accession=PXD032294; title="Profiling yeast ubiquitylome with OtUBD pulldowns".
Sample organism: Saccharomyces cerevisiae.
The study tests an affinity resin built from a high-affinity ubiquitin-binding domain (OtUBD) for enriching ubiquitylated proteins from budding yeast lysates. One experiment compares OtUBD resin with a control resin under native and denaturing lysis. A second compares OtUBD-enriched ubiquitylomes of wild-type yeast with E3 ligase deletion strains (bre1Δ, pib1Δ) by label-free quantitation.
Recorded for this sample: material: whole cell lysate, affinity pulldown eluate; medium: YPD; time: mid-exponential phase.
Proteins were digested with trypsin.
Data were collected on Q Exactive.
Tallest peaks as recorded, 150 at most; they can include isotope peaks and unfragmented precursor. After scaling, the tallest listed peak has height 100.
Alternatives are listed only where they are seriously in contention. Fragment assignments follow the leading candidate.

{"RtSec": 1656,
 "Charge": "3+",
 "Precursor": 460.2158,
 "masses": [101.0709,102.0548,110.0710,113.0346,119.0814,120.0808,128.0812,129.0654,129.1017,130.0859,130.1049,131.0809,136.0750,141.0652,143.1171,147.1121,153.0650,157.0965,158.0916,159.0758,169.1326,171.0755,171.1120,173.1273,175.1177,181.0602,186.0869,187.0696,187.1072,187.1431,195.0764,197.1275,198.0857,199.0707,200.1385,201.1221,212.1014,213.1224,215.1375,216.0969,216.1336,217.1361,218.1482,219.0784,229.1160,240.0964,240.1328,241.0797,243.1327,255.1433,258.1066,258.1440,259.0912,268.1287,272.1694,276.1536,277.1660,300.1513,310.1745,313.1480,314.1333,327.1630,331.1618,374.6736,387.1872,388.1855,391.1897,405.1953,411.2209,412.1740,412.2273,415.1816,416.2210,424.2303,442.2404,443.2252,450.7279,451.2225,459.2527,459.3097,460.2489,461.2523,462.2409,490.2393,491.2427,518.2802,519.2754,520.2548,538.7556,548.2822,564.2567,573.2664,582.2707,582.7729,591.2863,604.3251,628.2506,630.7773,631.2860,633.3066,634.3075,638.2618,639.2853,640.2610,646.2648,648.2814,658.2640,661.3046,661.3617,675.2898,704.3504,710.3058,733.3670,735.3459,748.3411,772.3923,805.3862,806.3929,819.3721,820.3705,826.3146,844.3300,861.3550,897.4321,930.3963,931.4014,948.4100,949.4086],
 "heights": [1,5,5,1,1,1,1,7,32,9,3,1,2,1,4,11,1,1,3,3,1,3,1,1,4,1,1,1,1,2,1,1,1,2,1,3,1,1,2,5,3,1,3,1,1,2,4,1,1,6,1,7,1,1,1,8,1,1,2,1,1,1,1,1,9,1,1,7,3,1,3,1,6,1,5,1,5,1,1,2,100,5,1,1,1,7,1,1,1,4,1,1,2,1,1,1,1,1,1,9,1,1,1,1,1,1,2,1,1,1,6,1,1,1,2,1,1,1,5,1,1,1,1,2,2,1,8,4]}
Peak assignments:
* 147.1121 = y1
* 276.1536 = y2
* 405.1953 = y3
* 518.2802 = y4
* 633.3066 = y5
* 704.3504 = y6
* 819.3721 = y7
* 948.4100 = y8
* 538.7556 = y9²⁺
* 582.2707 = y10²⁺
* 216.0969 = b2
* 675.2898 = b6
* 861.3550 = b8
* 129.1017 = y1-H2O
* 130.0859 = y1-NH3
* 258.1440 = y2-H2O
* 387.1872 = y3-H2O
* 930.3963 = y8-H2O
* 573.2664 = y10-H2O²⁺
* 630.7773 = y11-NH3²⁺
* 198.0857 = b2-H2O
* 199.0707 = b2-NH3
* 658.2640 = b6-NH3
* 844.3300 = b8-NH3
* 300.1513 = internal ADI
* 415.1816 = internal DADI
* 102.0548 = immonium E
* 130.1049 = y1-H2O 13C
* 582.7729 = y10²⁺ 13C
* 634.3075 = y5 13C
* 820.3705 = y7 13C
* 931.4014 = y8-H2O 13C
* 949.4086 = y8 13C
Rank 1: TNSKEDADIEEK
P(correct): 0.99
Modified residues: none
Molecular formula: C55H91N15O26
Monoisotopic mass: 1377.6260 Da
Matched intensity: 38%
Cleavages seen: 10 of 11
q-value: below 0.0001
Source protein: Arginine permease CAN1 (CAN1, P04817)
Organism: Saccharomyces cerevisiae
Neutral mass: 1377.626 Da
Order taken from the database: T1-N2